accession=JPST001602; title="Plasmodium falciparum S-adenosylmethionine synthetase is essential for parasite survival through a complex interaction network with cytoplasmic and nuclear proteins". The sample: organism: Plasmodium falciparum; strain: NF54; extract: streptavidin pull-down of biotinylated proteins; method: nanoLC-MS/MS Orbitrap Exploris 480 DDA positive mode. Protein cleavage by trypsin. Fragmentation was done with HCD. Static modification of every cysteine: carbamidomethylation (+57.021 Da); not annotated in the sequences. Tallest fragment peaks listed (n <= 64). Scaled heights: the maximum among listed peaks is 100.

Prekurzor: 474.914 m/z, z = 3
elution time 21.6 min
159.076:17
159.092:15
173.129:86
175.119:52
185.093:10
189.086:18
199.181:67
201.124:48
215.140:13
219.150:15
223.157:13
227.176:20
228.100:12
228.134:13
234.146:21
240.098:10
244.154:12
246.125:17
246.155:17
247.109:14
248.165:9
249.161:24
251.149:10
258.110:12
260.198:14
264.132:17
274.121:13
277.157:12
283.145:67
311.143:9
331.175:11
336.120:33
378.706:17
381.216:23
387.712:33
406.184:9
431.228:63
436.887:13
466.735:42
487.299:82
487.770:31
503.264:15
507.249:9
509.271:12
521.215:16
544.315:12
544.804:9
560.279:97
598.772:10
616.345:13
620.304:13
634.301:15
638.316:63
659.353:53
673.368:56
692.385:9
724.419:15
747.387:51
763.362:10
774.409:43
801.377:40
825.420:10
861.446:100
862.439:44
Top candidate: DGYLISTGEPSKR 99%
Modifications: none
Molecular formula: C61H99N17O22
Calculated mass: 1421.7151 Da
Backbone bonds with an ion: 8 of 12
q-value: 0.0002
Precursor neutral mass: 1421.720 Da
Residues the ladder does not order: D1-Y3, P10-K12
Identified fragments:
y1	175.119
y4	487.299
y4^2+	244.154
y5	616.345
y6	673.368
y7	774.409
y7^2+	387.712
y8	861.446
y8^2+	431.228
y9^2+	487.770
y10^2+	544.315
b3	336.120
y7-H2O^2+	378.706
Likely interfering peptide: FYEQFSK, charge 2, m/z 474.73; its peaks: y2 234.146, b2 311.143, y3 381.216, y4 509.271, y5 638.316, y6 801.377